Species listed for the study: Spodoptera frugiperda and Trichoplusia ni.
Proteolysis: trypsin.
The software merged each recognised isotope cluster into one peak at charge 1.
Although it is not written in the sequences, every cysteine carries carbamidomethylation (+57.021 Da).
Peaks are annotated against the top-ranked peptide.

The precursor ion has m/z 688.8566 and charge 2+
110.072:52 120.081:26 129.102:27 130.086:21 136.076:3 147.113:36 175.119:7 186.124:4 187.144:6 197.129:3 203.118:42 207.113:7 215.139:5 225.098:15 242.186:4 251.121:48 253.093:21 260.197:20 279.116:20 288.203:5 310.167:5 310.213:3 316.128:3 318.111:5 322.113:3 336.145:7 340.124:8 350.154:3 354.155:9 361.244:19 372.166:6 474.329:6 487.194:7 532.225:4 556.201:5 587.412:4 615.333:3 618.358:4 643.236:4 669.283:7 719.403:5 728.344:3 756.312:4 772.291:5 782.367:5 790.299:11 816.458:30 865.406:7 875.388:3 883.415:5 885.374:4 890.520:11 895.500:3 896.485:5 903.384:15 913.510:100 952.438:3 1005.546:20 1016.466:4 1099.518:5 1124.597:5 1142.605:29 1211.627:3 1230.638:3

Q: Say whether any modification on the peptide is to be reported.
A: No modification to report.

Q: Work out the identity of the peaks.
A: 147.113 [y1], 260.197 [y2], 361.244 [y3], 474.329 [y4], 587.412 [y5], 890.520 [y8], 1005.546 [y9], 1142.605 [y10], 372.166 [b3], 487.194 [b4], 790.299 [b7], 903.384 [b8], 1016.466 [b9], 129.102 [y1-H2O], 130.086 [y1-NH3], 242.186 [y2-H2O], 1124.597 [y10-H2O], 1211.627 [y11-H2O], 354.155 [b3-H2O], 772.291 [b7-H2O], 885.374 [b8-H2O], 207.113 [a2], 875.388 [a8], 187.144 [LT-CO internal], 197.129 [LT-H2O internal], 215.139 [LT internal], 225.098 [SH internal], 253.093 [HD internal], 322.113 [SHD-H2O internal], 340.124 [SHD internal], 110.072 [imm. H], 120.081 [imm. F]

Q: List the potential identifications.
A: FSHDSSELLTLK
Probability correct: 99%
Also possible: none found

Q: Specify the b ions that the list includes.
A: b3, b4, b7, b8 and b9.

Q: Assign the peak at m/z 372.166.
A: The ion at m/z 372.166 is b3, corresponding to the first 3 residues (FSH), charge 1+.

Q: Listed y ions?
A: y1, y2, y3, y4, y5, y8, y9 and y10.

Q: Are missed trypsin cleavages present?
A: It has none.